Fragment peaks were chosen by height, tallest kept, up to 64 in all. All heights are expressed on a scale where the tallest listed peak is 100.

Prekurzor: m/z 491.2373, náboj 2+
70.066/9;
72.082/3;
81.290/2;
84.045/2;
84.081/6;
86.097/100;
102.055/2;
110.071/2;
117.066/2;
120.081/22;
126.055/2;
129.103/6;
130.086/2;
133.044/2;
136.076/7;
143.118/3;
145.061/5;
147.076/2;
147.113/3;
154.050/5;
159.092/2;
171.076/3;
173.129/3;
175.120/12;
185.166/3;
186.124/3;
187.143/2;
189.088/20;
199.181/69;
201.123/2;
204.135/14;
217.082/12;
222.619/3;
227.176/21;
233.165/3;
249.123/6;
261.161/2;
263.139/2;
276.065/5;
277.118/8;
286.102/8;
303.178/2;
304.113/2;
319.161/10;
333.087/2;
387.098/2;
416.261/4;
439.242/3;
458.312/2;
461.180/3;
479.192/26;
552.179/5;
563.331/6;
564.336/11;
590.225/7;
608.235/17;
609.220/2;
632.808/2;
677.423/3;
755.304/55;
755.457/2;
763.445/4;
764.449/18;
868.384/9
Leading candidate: LLFEC[Carbamidomethyl]DGK
Certainty: confident, 99%
Modifications: carbamidomethylation on C5
Formula: C43H68N10O14S
Precursor mass error: -3.7 ppm
Bonds covered: 7 of 7
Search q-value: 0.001
Neutral mass: 980.460 Da
Annotated peaks: 84.045 (Imm-E-H2O); 84.081 (Imm-K-NH3); 86.097 (Imm-L/I); 102.055 (Imm-E); 120.081 (Imm-F); 129.103 (y1-H2O); 130.086 (y1-NH3); 133.044 (Imm-C(cam)); 147.113 (y1); 186.124 (y2-H2O); 199.181 (a2); 204.135 (y2); 227.176 (b2); 233.165 (int. LF-CO); 249.123 (int. FE-CO); 261.161 (int. LF); 276.065 (int. C[Carbamidomethyl]D); 277.118 (int. FE); 319.161 (y3); 333.087 (int. C[Carbamidomethyl]DG); 461.180 (y4-H2O); 479.192 (y4); 552.179 (int. FEC[Carbamidomethyl]D); 590.225 (y5-H2O); 608.235 (y5); 755.304 (y6); 868.384 (y7)

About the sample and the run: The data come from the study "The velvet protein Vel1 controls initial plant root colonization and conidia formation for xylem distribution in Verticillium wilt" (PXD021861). Biological source: Verticillium dahliae JR2. The proteins were cleaved with trypsin. These spectra were measured on Q Exactive HF. Fragment peaks have been charge-reduced to 1+ wherever their charge could be determined.